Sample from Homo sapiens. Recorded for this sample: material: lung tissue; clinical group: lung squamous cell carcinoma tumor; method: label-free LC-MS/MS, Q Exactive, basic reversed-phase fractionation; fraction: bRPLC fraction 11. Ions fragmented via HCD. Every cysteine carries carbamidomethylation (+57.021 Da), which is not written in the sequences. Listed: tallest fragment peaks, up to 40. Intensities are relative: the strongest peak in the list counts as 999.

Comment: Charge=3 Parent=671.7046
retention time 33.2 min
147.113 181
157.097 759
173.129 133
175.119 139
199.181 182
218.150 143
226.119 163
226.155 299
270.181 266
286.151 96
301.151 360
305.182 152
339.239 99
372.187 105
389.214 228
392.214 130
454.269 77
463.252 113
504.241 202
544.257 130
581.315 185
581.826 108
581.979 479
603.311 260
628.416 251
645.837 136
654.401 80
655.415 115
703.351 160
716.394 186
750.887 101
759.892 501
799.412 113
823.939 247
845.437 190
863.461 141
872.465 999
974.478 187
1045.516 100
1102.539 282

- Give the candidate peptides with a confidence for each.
  (+43.01)-LLPKLDELRDEGKASSAK
Estimated confidence: 0.99

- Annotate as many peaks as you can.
  y1 (147.113), b1 (157.097), y2 (218.150), internal PK (226.155), b2 (270.181), y3 (305.182), a3 (339.239), y4 (392.214), internal PKLD (454.269), y5 (463.252), y11^2 (581.315), y16^3 (581.979), y12^2 (645.837), y13^2 (703.351), y14-H2O^2 (750.887), y14^2 (759.892), y15^2 (823.939), y16-H2O^2 (863.461), y16^2 (872.465)